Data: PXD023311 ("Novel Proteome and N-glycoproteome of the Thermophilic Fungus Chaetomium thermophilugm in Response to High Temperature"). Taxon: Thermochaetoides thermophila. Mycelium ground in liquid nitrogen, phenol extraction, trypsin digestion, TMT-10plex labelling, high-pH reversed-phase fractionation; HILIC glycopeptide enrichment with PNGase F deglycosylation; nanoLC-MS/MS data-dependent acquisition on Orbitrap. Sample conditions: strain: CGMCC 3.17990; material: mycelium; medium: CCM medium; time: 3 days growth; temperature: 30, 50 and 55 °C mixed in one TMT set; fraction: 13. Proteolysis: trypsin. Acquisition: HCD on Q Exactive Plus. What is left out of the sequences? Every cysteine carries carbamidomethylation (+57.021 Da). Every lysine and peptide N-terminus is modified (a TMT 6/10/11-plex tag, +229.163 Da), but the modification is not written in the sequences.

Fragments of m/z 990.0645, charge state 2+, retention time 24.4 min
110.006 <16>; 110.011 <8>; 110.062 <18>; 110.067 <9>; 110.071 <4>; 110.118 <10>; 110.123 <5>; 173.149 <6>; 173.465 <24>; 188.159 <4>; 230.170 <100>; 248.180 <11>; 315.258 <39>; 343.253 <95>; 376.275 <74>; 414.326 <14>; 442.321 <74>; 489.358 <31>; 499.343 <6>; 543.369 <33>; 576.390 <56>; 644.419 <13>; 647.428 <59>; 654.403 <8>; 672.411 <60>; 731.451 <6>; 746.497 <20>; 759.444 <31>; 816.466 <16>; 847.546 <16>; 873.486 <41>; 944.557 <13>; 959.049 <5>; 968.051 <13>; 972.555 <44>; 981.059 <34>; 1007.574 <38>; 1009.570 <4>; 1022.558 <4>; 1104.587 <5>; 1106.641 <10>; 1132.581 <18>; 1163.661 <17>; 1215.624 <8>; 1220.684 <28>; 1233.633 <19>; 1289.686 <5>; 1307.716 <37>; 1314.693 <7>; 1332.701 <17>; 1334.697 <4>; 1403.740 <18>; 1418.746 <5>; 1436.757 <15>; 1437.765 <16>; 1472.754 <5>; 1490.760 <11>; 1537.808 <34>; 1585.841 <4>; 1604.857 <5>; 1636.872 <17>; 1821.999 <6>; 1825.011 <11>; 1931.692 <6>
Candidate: LVTESGGVCTVASLK - high, 99%
Mods: only the fixed ones | Formula: C80[13C]8H153N19[15N]2O27S | Calculated mass: 1978.1175 Da | Error: -1.5 ppm | Matched intensity: 87% | Source protein: Putative tRNA-binding protein (CTHT_0035530, G0S6Y9) | Position in protein: 387-401 | Protein's organism: Chaetomium thermophilum | Order taken from the database: none
Peak assignments: [(376.275, "y1 +K"), (489.358, "y2 +L"), (576.390, "y3 +S"), (647.428, "y4 +A"), (746.497, "y5 +V"), (847.546, "y6 +T"), (1007.574, "y7 +C"), (1106.641, "y8 +V"), (1163.661, "y9 +G"), (1220.684, "y10 +G"), (1307.716, "y11 +S"), (1436.757, "y12 +E"), (1537.808, "y13 +T"), (1636.872, "y14 +V"), (343.253, "b1 +L"), (442.321, "b2 +V"), (543.369, "b3 +T"), (672.411, "b4 +E"), (759.444, "b5 +S"), (816.466, "b6 +G"), (873.486, "b7 +G"), (972.555, "b8 +V"), (1132.581, "b9 +C"), (1233.633, "b10 +T"), (1332.701, "b11 +V"), (1403.740, "b12 +A"), (1490.760, "b13 +S"), (1418.746, "y12-H2O"), (654.403, "b4-H2O"), (1215.624, "b10-H2O"), (1314.693, "b11-H2O"), (1472.754, "b13-H2O"), (1585.841, "b14-H2O"), (315.258, "a1"), (414.326, "a2"), (644.419, "a4"), (731.451, "a5"), (944.557, "a8"), (1104.587, "a9"), (981.059, "parent-H2O 2+"), (230.170, "cleaved tag"), (1437.765, "y12 13C")]